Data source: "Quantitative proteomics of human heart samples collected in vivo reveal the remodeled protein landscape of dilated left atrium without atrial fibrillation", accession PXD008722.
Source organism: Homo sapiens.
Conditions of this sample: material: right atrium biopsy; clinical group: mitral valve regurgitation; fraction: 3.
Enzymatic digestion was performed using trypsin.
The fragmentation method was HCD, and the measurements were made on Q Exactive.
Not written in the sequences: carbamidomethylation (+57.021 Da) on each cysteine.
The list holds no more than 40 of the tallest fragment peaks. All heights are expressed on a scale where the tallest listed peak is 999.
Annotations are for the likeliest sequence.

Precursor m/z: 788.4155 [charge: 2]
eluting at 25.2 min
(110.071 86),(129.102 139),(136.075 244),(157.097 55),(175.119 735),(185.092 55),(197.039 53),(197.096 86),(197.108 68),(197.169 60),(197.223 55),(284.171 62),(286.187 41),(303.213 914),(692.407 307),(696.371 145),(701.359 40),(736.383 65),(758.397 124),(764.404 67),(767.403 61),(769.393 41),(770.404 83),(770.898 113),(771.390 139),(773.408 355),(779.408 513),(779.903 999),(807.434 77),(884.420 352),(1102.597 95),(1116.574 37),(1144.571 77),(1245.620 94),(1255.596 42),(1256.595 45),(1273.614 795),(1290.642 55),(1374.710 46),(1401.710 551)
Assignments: 157.10 is a2, 175.12 is y1, 185.09 is b2, 286.19 is y2-NH3, 303.21 is y2, 692.41 is y5, 696.37 is y12^2+, 701.36 is b13^2+, 736.38 is y13-NH3^2+, 769.39 is b8, 779.41 is parent-H2O^2+, 779.90 is parent-NH3^2+, 807.43 is y6, 884.42 is b9, 1102.60 is y9-NH3, 1116.57 is a11, 1144.57 is b11, 1245.62 is a12, 1255.60 is b12-H2O, 1256.60 is b12-NH3, 1273.61 is b12, 1374.71 is y12-NH3, 1401.71 is b13
Candidate: SPGSQGVRDFIEKR
Confidence: fairly high
Lower-ranked matches: -
Chemical formula: C67H110N22O22
Calculated mass: 1574.8165 Da
Intensity explained: 77%
Cleavages seen: 6 of 13
Protein match: NADH dehydrogenase [ubiquinone] 1 alpha subcomplex subunit 2 (NDUFA2, O43678)
Residues: 27-40
Organism: Homo sapiens